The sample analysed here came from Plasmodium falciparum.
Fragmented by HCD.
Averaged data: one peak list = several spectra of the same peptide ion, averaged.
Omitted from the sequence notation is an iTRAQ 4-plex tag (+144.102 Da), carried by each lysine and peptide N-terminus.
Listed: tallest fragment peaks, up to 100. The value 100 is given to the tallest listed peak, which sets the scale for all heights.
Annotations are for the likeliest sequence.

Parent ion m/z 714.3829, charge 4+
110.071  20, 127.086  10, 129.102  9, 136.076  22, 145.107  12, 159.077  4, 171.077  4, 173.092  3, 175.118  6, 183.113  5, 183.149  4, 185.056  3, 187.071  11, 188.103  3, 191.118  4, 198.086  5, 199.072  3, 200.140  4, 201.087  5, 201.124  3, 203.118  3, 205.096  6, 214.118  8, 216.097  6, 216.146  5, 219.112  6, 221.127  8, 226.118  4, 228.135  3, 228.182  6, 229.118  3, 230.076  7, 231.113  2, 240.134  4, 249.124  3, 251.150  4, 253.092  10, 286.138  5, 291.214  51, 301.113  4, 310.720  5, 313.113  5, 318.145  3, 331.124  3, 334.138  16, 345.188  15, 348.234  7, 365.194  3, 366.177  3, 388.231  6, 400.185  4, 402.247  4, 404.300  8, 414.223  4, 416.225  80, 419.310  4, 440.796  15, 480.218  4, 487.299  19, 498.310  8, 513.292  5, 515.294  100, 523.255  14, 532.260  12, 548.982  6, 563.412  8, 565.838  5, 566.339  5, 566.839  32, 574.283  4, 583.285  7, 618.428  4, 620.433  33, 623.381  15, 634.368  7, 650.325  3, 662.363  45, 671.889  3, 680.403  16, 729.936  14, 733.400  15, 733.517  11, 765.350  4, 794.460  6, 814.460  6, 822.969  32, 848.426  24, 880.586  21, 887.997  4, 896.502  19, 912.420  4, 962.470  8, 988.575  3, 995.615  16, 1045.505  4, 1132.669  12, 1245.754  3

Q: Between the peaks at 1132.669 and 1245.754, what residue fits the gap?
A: That is a gap of 113.085, so it matches leucine or isoleucine (L/I) (residue mass 113.084).

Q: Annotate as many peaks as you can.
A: {"291.214": "y1", "563.412": "y2", "620.433": "y3", "310.720": "y3^2", "733.517": "y4", "880.586": "y5", "440.796": "y5^2", "995.615": "y6", "498.310": "y6^2", "1132.669": "y7", "566.839": "y7^2", "1245.754": "y8", "623.381": "y8^2", "680.403": "y9^2", "729.936": "y10^2", "794.460": "y11^2", "822.969": "y12^2", "548.982": "y12^3", "896.502": "y13^2", "216.146": "b1", "345.188": "b2", "416.225": "b3", "515.294": "b4", "662.363": "b5", "733.400": "b6", "848.426": "b7", "962.470": "b8", "671.889": "y9-NH3^2", "814.460": "y12-NH3^2", "887.997": "y13-NH3^2", "1045.505": "b9-H2O", "388.231": "a3", "487.299": "a4", "634.368": "a5", "159.077": "int AD-CO", "173.092": "int EA-CO", "187.071": "int AD", "188.103": "int NT-CO", "191.118": "int FA-CO", "198.086": "int NT-H2O", "200.140": "int NL-CO", "201.087": "int EA", "201.124": "int EV-CO", "205.096": "int FG", "214.118": "int VN", "216.097": "int NT", "219.112": "int FA", "221.127": "int TF-CO", "228.135": "int NL", "229.118": "int EV", "230.076": "int DN", "231.113": "int TF-H2O", "249.124": "int TF", "251.150": "int LH", "253.092": "int HD", "286.138": "int GEV", "301.113": "int ADN", "313.113": "int DNT-H2O", "331.124": "int DNT", "334.138": "int FAD", "365.194": "int NLH", "366.177": "int LHD", "400.185": "int GEVN", "480.218": "int NLHD", "110.071": "Imm-H", "145.107": "tag ion"}

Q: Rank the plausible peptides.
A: AEAVFADNTFGEVNLHDFIGKK (secure, 99%)